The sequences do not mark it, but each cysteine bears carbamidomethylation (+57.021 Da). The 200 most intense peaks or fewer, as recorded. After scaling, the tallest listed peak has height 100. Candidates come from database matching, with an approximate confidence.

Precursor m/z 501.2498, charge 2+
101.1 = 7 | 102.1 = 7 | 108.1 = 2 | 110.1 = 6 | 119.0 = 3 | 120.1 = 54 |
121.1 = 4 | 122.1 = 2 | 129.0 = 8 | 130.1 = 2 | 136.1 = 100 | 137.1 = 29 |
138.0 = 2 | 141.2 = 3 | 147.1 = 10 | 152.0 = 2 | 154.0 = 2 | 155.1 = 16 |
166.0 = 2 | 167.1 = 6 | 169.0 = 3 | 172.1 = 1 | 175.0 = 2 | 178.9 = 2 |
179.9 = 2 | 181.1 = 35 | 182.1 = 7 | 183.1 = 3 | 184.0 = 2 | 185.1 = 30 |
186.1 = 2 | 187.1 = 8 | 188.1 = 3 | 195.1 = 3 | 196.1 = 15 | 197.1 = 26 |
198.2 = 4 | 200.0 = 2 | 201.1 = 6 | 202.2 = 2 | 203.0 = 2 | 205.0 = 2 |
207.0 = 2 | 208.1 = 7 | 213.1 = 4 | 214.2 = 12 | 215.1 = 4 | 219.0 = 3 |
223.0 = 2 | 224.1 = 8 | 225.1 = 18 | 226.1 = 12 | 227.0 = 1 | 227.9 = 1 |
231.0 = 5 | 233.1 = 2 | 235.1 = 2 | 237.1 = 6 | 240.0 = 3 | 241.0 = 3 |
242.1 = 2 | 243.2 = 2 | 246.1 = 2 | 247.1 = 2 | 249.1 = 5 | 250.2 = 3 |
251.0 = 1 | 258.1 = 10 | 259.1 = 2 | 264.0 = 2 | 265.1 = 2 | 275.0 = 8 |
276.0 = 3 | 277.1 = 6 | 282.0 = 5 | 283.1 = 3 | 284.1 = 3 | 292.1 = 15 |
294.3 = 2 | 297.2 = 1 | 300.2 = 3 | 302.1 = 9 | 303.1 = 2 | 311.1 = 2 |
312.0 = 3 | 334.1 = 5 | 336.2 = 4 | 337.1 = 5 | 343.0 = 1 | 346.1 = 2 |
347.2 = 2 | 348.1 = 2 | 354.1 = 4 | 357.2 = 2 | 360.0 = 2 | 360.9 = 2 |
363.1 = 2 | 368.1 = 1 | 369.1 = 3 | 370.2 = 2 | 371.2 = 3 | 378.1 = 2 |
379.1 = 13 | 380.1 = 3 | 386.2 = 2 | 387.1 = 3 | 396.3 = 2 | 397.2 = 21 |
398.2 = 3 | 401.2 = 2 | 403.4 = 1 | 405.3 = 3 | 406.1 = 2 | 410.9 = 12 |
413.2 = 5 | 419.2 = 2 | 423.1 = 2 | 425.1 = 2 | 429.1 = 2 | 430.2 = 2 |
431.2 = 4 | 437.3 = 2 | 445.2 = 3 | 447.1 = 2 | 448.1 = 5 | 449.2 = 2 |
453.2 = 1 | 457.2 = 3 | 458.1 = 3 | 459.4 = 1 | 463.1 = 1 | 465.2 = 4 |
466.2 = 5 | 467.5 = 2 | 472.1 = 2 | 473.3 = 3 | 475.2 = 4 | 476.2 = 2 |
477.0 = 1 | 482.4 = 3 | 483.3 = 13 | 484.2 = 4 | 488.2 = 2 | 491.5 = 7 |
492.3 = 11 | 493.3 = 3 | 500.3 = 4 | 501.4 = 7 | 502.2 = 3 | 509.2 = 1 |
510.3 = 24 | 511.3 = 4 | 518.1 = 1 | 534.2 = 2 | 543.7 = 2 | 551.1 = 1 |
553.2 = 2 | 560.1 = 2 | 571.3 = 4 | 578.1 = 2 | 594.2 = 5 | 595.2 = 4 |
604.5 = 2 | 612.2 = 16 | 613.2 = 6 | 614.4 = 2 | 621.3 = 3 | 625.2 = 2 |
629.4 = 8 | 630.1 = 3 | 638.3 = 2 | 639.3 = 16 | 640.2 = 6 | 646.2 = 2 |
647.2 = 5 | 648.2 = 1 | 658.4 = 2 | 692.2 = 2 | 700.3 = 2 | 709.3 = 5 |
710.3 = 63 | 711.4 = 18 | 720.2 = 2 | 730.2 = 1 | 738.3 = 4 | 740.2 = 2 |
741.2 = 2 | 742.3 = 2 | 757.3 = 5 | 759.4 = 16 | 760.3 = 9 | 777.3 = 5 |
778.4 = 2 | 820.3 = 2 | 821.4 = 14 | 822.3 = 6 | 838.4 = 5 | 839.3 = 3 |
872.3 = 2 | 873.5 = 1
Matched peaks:
185.1	y1
300.2	y2
397.2	y3
510.3	y4
639.3	y5
710.3	y6
838.4	y7
292.1	b2
363.1	b3
379.1	y3-H2O
621.3	y5-H2O
821.4	y7-NH3
275.0	b2-NH3
398.2	y3 isotope
511.3	y4 isotope
640.2	y5 isotope
711.4	y6 isotope
822.3	y7-NH3 isotope
839.3	y7 isotope
Rank 1: YQAEIPDR(+10.01) [high, 99%]
Calculated mass: 1000.4853 Da | Share of listed intensity explained: 22% | Backbone bonds with an ion: 7 of 7 | Source protein: Metastasis-associated protein MTA2 (MTA2, O94776) | Position in protein: 153-160 | Neutral mass: 1000.485 Da | Order not fixed by the main ion series: none

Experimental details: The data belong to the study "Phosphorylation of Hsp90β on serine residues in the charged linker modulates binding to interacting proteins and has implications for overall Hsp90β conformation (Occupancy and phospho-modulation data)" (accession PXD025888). The sample was taken from Homo sapiens. The instrument used was Orbitrap Fusion. Fragment m/z values are accurate only to about 0.5.